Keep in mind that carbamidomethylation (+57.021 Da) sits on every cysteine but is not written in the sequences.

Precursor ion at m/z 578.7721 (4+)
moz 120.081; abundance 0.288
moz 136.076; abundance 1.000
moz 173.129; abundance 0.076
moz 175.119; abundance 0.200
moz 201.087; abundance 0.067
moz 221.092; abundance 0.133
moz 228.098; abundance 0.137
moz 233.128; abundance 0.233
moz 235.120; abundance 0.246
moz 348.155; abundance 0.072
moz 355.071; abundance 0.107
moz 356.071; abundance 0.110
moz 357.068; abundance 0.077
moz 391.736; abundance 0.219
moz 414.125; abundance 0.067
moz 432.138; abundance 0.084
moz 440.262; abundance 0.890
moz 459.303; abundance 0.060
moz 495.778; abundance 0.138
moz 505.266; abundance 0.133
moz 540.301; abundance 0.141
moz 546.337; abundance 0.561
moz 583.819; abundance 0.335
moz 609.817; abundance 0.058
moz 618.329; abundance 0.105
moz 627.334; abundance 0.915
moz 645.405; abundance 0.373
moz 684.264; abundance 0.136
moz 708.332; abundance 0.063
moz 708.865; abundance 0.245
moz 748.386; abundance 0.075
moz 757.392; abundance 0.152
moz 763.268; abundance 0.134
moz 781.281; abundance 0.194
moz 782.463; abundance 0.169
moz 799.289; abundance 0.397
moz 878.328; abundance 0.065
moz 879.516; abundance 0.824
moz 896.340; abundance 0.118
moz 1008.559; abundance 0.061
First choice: YGFGSGDDPYSSAEPHVSGVKR - 0.99
Elemental formula: C101H146N28O35 | Monoisotopic mass: 2311.0505 Da | Bonds covered: 14 of 21 | Protein match: Transcription intermediary factor 1-beta (TRIM28, Q13263) | Location: 449-470 | Protein's organism: Homo sapiens
Matched peaks: 120.08: immonium F, 136.08: immonium Y, 175.12: y1+, 201.09: internal-AE, 221.09: b2+, 235.12: internal-PH, 348.16: internal-PYS, 391.74: y7++, 440.26: y8++, 459.30: y4+, 495.78: y9-H2O++, 505.27: y14+++, 540.30: y10++, 546.34: y5+, 583.82: y11++, 618.33: y12-H2O++, 627.33: y12++, 645.41: y6+, 684.26: b7+, 708.87: y13++, 748.39: y14-H2O++, 757.39: y14++, 781.28: b8-H2O+, 782.46: y7+, 799.29: b8+, 878.33: b9-H2O+, 879.52: y8+, 896.34: b9+, 1008.56: y9+

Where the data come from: Origin (species): Homo sapiens. Precursors were fragmented using HCD.